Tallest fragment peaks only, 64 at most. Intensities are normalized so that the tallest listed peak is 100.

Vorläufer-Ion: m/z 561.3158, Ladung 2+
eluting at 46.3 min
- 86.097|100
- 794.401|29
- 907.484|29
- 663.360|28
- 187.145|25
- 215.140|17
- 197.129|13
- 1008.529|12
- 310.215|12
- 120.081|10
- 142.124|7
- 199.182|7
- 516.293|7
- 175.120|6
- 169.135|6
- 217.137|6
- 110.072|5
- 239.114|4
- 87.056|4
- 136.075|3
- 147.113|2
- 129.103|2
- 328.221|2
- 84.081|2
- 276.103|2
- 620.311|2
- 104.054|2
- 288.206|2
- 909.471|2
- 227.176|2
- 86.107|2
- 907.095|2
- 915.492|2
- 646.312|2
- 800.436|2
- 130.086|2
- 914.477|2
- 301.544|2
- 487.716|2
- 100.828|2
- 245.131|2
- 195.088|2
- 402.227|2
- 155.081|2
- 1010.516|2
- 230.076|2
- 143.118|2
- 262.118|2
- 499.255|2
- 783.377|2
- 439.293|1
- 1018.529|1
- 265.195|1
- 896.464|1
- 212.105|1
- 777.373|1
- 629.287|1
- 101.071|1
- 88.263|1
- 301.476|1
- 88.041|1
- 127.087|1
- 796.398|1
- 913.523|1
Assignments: 175.120 y1, 288.206 y2, 516.293 y4, 663.360 y5, 794.401 y6, 907.484 y7, 1008.529 y8, 215.140 b2, 328.221 b3, 777.373 y6-NH3, 197.129 b2-H2O, 310.215 b3-H2O, 187.145 a2, 217.137 internal-LM-CO, 245.131 internal-LM, 262.118 internal-FN, 86.097 immonium L/I, 87.056 immonium N, 104.054 immonium M, 120.081 immonium F
Leading candidate: ITLMFNNLR
Chance of being right: 0.99
Other contenders: none close
Mods: none | Cleavages seen: 7 of 8 | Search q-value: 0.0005 | Observed mass: 1120.617 Da

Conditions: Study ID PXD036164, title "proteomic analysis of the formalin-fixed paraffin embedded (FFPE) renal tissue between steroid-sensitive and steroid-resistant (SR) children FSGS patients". Organism of origin: Homo sapiens. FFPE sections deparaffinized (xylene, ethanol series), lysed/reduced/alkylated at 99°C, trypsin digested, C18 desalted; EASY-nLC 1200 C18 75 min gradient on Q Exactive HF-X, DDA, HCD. Protein cleavage by trypsin. Fragmentation: HCD.